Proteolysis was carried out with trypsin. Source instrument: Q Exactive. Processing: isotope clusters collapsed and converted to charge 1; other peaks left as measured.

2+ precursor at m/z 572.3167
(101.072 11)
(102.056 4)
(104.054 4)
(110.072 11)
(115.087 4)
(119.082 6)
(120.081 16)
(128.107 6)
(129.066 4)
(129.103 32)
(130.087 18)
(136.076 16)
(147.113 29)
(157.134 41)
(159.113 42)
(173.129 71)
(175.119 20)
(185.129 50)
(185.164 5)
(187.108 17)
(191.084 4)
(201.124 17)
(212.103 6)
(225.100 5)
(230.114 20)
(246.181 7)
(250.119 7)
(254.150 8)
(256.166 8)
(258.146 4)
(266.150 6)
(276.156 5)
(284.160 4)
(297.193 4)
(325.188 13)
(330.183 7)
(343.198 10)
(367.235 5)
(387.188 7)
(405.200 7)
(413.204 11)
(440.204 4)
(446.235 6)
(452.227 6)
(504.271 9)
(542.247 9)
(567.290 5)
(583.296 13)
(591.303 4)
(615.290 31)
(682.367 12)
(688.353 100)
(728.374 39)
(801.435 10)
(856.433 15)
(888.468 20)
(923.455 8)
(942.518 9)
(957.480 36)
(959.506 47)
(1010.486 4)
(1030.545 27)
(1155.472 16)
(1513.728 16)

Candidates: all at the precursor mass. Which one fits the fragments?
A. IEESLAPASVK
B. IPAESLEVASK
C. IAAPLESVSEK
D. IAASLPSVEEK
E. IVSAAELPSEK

Chosen: D (IAASLPSVEEK). Matched b and y ion counts: 3 for A, 2 for B, 8 for C, 13 for D and 3 for E.

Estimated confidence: confident, 99%
Annotation: 688.353: y6, 173.129: int SL-CO, 185.129: b2, 959.506: y9, 159.113: int SV-CO, 157.134: a2, 129.103: y1-H2O, 147.113: y1, 1030.545: y10, 888.468: y8, 230.114: int AAS, 130.087: y1-NH3, 201.124: int SL, 187.108: int SV, 325.188: b4-H2O, 413.204: int PSVE, 801.435: y7, 343.198: b4, 542.247: int PSVEE, 504.271: y4, 256.166: b3, 405.200: y3, 387.188: y3-H2O, 212.103: int AAS-H2O, 266.150: int PSV-H2O, 276.156: y2, 284.160: int PSV, 591.303: y5, 258.146: y2-H2O, 102.056: immonium E